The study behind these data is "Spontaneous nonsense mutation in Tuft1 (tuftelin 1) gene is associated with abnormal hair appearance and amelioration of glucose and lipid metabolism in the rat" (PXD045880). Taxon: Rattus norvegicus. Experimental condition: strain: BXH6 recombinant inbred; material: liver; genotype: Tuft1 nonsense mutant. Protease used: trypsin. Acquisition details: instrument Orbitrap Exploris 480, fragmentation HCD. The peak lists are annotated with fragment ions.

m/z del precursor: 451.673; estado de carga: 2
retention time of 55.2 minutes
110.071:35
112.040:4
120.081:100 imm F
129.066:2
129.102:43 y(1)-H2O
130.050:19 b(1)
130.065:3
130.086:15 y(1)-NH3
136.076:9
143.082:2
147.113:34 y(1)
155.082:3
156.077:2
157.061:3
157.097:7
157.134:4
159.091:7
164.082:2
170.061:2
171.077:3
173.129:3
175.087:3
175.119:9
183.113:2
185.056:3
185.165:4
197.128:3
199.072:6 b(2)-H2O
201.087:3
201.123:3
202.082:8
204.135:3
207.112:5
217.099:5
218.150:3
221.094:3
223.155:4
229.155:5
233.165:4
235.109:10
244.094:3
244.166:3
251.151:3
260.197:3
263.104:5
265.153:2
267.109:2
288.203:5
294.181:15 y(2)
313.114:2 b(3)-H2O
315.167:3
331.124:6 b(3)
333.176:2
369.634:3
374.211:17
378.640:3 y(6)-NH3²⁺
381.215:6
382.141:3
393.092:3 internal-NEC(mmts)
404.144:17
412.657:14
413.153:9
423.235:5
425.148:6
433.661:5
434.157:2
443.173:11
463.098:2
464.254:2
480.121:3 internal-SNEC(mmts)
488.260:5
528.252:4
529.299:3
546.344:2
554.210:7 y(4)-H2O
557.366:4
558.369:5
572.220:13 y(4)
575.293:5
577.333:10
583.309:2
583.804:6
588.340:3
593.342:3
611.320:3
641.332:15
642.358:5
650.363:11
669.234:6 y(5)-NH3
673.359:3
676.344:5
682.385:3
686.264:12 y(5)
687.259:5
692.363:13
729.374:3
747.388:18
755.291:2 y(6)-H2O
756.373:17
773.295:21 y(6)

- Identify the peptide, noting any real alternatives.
  - (ac)-SSNEC(mmts)FK (very strong, 99%)

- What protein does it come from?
  CCHC-type zinc finger nucleic acid binding protein (Cnbp, P62634), residues 2 to 8; number of other genes with the same peptide: 1.

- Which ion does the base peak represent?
  The ion imm F accounts for m/z 120.081: the immonium ion of phenylalanine.

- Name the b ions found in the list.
  b1 and b3.

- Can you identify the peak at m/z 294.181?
  m/z 294.181 is y(2): the last 2 residues (FK), charge 1+.